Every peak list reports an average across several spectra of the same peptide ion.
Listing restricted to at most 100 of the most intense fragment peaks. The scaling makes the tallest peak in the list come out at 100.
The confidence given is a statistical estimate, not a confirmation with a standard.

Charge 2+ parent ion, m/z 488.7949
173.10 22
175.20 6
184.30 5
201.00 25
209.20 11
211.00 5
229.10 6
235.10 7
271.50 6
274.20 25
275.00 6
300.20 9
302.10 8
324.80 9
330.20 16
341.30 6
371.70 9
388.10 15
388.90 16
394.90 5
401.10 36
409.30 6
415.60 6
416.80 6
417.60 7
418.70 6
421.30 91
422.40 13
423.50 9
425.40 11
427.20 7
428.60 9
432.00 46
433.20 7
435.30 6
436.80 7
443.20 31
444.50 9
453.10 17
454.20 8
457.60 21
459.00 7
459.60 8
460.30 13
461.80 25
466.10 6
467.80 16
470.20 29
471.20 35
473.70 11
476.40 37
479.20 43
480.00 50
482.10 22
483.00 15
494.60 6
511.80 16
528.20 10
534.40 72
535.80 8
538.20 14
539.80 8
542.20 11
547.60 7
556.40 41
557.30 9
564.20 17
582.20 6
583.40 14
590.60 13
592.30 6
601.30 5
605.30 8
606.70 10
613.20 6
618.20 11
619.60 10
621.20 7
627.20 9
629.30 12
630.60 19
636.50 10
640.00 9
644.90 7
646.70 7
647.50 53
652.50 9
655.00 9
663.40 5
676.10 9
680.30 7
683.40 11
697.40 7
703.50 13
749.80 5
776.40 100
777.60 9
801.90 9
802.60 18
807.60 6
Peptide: SLELLFVR, very high
Mods: none | Calculated monoisotopic mass: 975.5753 Da | Bonds covered: 6 of 7
Explained peaks:
| m/z | ion |
|---|---|
| 173.10 | a2 |
| 175.20 | y1 |
| 274.20 | y2 |
| 330.20 | b3 |
| 388.90 | y6^2 |
| 421.30 | y3 |
| 422.40 | y3 M+1 |
| 443.20 | b4 |
| 480.00 | precursor-H2O^2 |
| 534.40 | y4 |
| 556.40 | b5 |
| 557.30 | b5 M+1 |
| 647.50 | y5 |
| 703.50 | b6 |
| 776.40 | y6 |
| 777.60 | y6 M+1 |
| 802.60 | b7 |

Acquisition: The specimen is from Schizosaccharomyces pombe. Dissociation method: CID. Fragment m/z values are accurate only to about 0.5.